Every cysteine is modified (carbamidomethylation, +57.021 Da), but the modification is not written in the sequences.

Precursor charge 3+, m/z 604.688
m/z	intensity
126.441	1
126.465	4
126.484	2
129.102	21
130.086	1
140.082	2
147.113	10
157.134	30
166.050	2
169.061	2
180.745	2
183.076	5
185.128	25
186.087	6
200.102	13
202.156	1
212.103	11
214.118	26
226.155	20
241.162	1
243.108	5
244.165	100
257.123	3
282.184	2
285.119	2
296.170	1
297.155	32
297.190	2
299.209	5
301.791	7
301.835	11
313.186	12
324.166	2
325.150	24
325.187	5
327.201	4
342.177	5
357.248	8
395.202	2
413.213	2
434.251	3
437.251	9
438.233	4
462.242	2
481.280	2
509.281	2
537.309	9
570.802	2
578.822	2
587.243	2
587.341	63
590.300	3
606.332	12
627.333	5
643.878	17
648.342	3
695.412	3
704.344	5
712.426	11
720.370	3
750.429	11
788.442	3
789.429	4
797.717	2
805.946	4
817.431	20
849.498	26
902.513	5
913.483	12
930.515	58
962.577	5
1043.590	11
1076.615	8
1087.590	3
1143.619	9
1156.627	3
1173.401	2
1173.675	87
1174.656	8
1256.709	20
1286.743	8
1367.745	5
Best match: IAQGGVLPNIHQNLLPK
Assignment confidence: 99%
Alternatives: none
PTMs: none
Formula: C82H138N24O22
Theoretical neutral mass: 1811.0418 Da
Intensity explained: 65%
Bond coverage: 11 of 16
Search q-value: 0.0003
From protein: Histone H2A (SMACR_08324, A0A8S8ZQ39)
Location: 105-121
Neutral mass: 1811.042 Da
Labelled peaks: 129.10 y1-H2O; 130.09 y1-NH3; 147.11 y1; 157.13 a2; 185.13 b2; 186.09 internal QG; 200.10 internal AQ; 212.10 internal PN; 214.12 internal GGV; 226.16 y2-H2O; 243.11 internal QN; 244.17 y2; 257.12 internal AQG; 313.19 b3; 325.19 internal LPN; 327.20 internal GGVL; 342.18 internal QGGV; 357.25 y3; 462.24 internal PNIH; 509.28 b6-NH3; 578.82 y10-NH3^2; 587.34 y10^2; 590.30 internal PNIHQ; 606.33 b12-NH3^2; 643.88 y11^2; 695.41 y6-NH3; 704.34 internal PNIHQN; 712.43 y6; 750.43 y14^2; 805.95 y15-NH3^2; 849.50 y7; 962.58 y8; 1076.62 y9; 1156.63 y10-NH3; 1173.68 y10; 1286.74 y11

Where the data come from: Origin (species): Sordaria macrospora. The sample: strain: R19027 (wild type); genotype: wild type; genome: PRJNA391581; material: mycelium; time: 7 days; medium: BMM liquid medium; method: trypsin digestion, pH 8. The digest was prepared with trypsin.